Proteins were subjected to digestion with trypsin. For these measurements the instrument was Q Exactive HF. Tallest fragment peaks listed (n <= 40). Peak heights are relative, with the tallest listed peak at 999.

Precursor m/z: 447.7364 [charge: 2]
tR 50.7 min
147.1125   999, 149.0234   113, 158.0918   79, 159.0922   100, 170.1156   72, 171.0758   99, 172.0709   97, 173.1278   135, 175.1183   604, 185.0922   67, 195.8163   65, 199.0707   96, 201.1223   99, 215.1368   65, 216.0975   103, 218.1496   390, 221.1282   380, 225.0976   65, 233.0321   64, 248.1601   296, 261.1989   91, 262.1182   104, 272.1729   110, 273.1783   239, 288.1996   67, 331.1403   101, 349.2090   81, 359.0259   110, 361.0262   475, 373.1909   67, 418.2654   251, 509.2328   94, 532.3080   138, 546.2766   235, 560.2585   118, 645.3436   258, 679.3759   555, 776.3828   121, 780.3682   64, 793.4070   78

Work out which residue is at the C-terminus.
It is lysine (K).

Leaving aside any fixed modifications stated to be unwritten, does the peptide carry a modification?
No, there is none to report.

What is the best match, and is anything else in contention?
TNFNSIAK - 0.99

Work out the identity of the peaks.
y(1) (147.1125) | b(2)-NH3 (199.0707) | y(2)-NH3 (201.1223) | b(2) (216.0975) | y(2) (218.1496) | y(4) (418.2654) | y(5) (532.3080) | y(6) (679.3759)

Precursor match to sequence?
Calculation gives m/z 447.7376, hence an error of -2.7 ppm.

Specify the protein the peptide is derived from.
sn-1-specific diacylglycerol lipase ABHD11 (ABHD11, Q8NFV4), residues 71 to 78.